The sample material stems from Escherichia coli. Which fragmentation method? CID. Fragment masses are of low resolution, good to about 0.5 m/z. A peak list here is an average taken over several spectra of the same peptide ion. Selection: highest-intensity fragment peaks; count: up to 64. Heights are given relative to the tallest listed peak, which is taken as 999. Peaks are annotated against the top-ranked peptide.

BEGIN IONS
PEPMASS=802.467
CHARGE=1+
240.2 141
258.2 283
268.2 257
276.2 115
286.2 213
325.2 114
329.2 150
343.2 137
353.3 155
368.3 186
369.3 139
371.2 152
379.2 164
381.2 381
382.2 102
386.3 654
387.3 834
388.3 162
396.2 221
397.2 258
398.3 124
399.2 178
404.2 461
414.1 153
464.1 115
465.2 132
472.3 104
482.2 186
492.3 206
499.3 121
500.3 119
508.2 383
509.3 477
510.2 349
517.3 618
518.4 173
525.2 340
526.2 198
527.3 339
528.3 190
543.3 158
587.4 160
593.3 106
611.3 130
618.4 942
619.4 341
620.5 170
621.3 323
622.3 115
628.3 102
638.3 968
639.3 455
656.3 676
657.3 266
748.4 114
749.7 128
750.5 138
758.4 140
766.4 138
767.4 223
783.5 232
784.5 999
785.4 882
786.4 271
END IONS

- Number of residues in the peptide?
  Length: 7 residues.

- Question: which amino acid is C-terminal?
  Lysine, K.

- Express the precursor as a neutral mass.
  Multiplying (m/z − 1.00728) by 1 gives a neutral mass of 801.460 Da.

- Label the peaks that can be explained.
  276.2 y2
404.2 y3
517.3 y4
618.4 y5
286.2 b3
399.2 b4
527.3 b5
656.3 b6
381.2 b4-H2O
509.3 b5-H2O
638.3 b6-H2O
499.3 y4-H2O or a5
784.5 p-H2O
382.2 b4-H2O+i
518.4 y4+i
619.4 y5+i
639.3 b6-H2O+i
657.3 b6+i

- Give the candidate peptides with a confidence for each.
  1. ALTLQEK (confident)